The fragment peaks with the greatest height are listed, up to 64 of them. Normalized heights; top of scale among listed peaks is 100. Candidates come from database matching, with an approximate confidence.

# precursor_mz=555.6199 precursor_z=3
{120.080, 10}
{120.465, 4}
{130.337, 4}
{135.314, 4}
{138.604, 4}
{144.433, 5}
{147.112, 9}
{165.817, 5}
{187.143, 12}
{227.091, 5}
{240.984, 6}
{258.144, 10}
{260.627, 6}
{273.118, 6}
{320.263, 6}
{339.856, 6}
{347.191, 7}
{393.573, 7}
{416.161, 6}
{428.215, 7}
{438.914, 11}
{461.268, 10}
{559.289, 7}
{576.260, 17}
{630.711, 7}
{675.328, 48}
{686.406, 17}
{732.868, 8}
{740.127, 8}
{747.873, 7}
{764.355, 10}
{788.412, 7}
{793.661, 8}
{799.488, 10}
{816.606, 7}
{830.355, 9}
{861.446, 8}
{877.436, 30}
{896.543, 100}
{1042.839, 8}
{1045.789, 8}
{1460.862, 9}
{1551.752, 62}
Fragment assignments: 147.112 -> y1+ +K; 347.191 -> y3+ +AE; 576.260 -> y5+ +ND; 675.328 -> y6+ +V; 788.412 -> y7+ +L; 747.873 -> y13++; 1551.752 -> y14+ +G; 764.355 -> b7+; 877.436 -> b8+ +I; 258.144 -> y2-H2O+
Proposed peptides:
#1 IGNNEITILVNDAEK + a sodium ion in place of a proton (+21.982 Da) (site open)	fairly high
Source protein: ATP synthase epsilon chain, chloroplastic (atpE, P09468)
Measured neutral mass: 1663.838 Da

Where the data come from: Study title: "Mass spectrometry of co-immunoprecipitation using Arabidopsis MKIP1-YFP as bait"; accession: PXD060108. Species sampled: Arabidopsis thaliana. Experimental condition: strain: Col-0; extract: anti-YFP co-immunoprecipitate. Digestion protease: trypsin. Acquisition was done on Q Exactive. Fragments with a clear isotope pattern were recalculated as singly charged ions.